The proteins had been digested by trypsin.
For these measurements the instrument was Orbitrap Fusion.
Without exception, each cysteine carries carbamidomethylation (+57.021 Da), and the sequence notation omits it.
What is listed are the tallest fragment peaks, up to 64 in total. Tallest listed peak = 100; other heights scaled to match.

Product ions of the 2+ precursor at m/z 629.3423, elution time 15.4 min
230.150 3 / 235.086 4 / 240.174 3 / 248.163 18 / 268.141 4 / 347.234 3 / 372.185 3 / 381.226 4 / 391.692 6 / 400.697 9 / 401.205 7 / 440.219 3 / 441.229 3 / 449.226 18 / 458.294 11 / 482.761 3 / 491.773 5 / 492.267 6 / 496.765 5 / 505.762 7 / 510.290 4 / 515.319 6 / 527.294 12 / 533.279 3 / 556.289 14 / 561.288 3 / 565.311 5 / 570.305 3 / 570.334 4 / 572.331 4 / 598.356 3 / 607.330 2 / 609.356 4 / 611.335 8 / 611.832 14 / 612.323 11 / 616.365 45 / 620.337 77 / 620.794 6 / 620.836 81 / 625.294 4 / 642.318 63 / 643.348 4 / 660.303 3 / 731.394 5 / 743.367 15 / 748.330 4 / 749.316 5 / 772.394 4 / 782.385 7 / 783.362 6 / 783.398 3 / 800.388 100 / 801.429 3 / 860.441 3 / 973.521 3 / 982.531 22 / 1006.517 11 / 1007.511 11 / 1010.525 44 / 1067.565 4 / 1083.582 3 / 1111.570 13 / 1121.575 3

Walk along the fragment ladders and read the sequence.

Precursor (2+) at m/z 629.3423: neutral mass 1256.670 Da.

y series (read from the C-terminus; start 19.018, water plus a proton):
y2 248.163: +229.145 = possibly K + T
y4 458.294: +210.131 = possibly L/I + P
y5 515.319: +57.025 = G
y6 616.365: +101.046 = T
y7 731.394: +115.029 = D
y8 860.441: +129.047 = E
y9 973.521: +113.080 = L/I
From: last y ion; to: whole peptide (MH+); difference: 284.16 = possibly Q + R

b-ion series, N-terminus onward, starting at 1.007 (a proton):
b ion 527.294: +526.287 = an unresolved gap
b ion 642.318: +115.024 = D
b ion 743.367: +101.049 = T
b ion 800.388: +57.021 = G
b ion 1010.525: +210.137 = possibly L/I + P
b ion 1111.570: +101.045 = T
Delta (MH+ - H2O - last b): 128.10 = K

Putting the steps together: [284.16 Da]LEDTG[210.137 Da]TK. This is not a full sequence. L stands for leucine or isoleucine, which have the same mass.

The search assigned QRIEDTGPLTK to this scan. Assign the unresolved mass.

Gap 284.16 -> QR (284.160)
Gap 210.137 -> PL (210.137)
Calculated mass 1256.672 Da; observed 1256.670 Da.

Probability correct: 99%
Explained peaks:
m/z 248.163: y2
m/z 458.294: y4
m/z 515.319: y5
m/z 616.365: y6
m/z 731.394: y7
m/z 860.441: y8
m/z 973.521: y9
m/z 565.311: y10²⁺
m/z 527.294: b4
m/z 642.318: b5
m/z 743.367: b6
m/z 372.185: b6²⁺
m/z 800.388: b7
m/z 400.697: b7²⁺
m/z 449.226: b8²⁺
m/z 1010.525: b9
m/z 505.762: b9²⁺
m/z 1111.570: b10
m/z 556.289: b10²⁺
m/z 230.150: y2-H2O
m/z 598.356: y6-H2O
m/z 268.141: b2-NH3
m/z 381.226: b3-NH3
m/z 625.294: b5-NH3
m/z 782.385: b7-H2O
m/z 783.362: b7-NH3
m/z 391.692: b7-H2O²⁺
m/z 440.219: b8-H2O²⁺
m/z 496.765: b9-H2O²⁺
m/z 772.394: a7
m/z 982.531: a9
m/z 1083.582: a10
m/z 620.337: prec-H2O²⁺
m/z 620.836: prec-NH3²⁺